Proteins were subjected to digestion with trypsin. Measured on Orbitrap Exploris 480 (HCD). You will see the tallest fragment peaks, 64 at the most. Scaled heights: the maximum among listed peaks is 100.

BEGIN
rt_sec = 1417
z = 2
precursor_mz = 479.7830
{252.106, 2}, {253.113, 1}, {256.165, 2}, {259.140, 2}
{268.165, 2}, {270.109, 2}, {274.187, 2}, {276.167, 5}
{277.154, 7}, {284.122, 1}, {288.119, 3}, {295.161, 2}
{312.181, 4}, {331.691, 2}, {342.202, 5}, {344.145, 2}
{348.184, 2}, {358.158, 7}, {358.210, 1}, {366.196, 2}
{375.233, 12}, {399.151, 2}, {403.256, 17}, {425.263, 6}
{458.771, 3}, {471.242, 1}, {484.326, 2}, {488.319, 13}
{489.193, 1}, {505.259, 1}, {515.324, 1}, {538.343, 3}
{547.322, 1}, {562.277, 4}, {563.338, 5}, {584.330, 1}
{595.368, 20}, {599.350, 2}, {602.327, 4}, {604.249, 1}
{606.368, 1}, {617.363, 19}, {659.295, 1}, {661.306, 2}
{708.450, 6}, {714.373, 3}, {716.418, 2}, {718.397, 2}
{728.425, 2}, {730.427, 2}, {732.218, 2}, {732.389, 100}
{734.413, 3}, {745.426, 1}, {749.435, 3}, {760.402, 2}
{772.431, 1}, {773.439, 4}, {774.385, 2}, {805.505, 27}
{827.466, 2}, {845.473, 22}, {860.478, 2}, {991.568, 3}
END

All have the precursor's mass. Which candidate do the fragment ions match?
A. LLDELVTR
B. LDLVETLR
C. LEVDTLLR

Which one? A, LLDELVTR.

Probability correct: 99%
Ions assigned: 259.140 y2-NH3; 276.167 y2; 342.202 b3; 358.158 int(LDE); 358.210 y3-NH3; 375.233 y3; 471.242 b4; 488.319 y4; 584.330 b5; 599.350 y5-H2O; 617.363 y5; 714.373 y6-H2O; 732.389 y6; 827.466 y7-H2O; 845.473 y7
Probably co-isolated: DVETGEPLGLIHR (3+, m/z 479.26): 344.145 b3; 425.263 y3; 538.343 y4; 595.368 y5; 708.450 y6; 805.505 y7; 991.568 y9